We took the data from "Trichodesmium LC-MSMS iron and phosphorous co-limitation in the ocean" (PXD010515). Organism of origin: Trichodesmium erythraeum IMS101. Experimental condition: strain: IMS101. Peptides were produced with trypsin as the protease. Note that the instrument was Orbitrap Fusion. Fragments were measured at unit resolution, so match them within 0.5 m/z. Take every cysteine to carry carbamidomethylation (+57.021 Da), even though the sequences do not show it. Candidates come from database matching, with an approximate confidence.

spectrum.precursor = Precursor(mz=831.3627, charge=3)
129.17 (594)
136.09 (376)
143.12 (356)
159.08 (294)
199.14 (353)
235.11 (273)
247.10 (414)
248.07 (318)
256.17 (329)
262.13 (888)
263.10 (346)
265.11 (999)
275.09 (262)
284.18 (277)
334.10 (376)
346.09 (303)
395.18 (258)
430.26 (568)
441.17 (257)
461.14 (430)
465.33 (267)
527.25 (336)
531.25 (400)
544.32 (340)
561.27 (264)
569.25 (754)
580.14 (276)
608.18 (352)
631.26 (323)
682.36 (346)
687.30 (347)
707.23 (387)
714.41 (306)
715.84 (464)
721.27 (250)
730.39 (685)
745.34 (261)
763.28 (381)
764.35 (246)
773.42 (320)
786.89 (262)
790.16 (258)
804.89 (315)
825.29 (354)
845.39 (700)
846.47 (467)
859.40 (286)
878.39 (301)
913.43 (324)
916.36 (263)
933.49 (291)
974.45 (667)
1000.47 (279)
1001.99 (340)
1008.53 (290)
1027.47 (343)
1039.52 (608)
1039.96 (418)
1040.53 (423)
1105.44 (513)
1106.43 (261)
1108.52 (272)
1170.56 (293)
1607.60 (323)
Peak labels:
395.18: y(3) +FTK
569.25: y(5) +SS
682.36: y(6) +L
845.39: y(7) +Y
974.45: y(8) +E
1105.44: y(9) +M
1607.60: y(13)
465.33: y(4)-NH3
859.40: y(14)-H2O++
275.09: b(2)-H2O
346.09: b(3)-H2O
461.14: b(4)-H2O
608.18: b(5)-H2O
265.11: a(2)
825.29: p-H2O+++
136.09: imm. Y
846.47: y(7) 13C
1106.43: y(9) 13C
ID: EYADFMKPEEM[Oxidation]MEYLSSFTK, 40%; or EYADFM[Oxidation]KPEEMMEYLSSFTK, 30%; or EYADFMKPEEMM[Oxidation]EYLSSFTK, 20%
Too few site-determining ions to place the modification firmly.
Taxon: Trichodesmium erythraeum | Neutral mass: 2491.066 Da